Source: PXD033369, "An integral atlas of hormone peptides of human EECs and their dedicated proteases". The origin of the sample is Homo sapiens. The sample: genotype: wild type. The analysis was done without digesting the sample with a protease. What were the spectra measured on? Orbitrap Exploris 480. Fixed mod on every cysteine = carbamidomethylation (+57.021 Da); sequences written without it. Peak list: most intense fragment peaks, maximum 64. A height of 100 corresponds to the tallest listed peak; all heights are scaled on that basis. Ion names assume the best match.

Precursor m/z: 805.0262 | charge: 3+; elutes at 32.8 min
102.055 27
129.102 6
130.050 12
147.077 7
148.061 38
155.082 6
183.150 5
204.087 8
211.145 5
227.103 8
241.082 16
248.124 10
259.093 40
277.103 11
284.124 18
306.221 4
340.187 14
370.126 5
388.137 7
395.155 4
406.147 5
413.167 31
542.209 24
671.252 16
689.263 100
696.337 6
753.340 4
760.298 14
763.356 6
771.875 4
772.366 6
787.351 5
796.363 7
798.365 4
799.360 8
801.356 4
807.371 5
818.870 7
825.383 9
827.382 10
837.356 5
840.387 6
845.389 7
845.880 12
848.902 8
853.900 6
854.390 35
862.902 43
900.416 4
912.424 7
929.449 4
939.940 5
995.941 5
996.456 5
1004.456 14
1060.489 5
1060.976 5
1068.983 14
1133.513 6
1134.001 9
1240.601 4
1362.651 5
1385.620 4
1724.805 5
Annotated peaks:
148.061 → y1 +E
277.103 → y2 +E
406.147 → y3 +E
689.263 → y6 +PGE
760.298 → y7 +A
211.145 → b2 +LP
340.187 → b3 +E
696.337 → b6 +PMQ
825.383 → b7 +E
912.424 → b8 +S
1240.601 → b11 +KAE
763.356 → b14^2 +GNN
827.382 → b15^2 +Q
1724.805 → b16 +A
862.902 → b16^2
939.940 → b18^2 +PG
1004.456 → b19^2 +E
1068.983 → b20^2 +E
1133.513 → b21^2 +E
130.050 → y1-18
259.093 → y2-18
388.137 → y3-18
671.252 → y6-18
807.371 → b7-18
818.870 → b15-17^2
853.900 → b16-18^2
854.390 → b16-17^2
995.941 → b19-17^2
183.150 → a2
155.082 → internal-PG
227.103 → internal-PE
284.124 → internal-PGE
413.167 → internal-PGEE
542.209 → internal-PGEEE
102.055 → imm E
Match: LPEPMQESKAEGNNQAPGEEEE
Confidence: 99%
Runners-up: none
PTMs: none
Precursor mass error: +7.5 ppm
Intensity explained: 75%
Backbone bonds with an ion: 13 of 21
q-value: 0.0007
Protein match: Chromogranin-A (CHGA, P10645)
Organism: Homo sapiens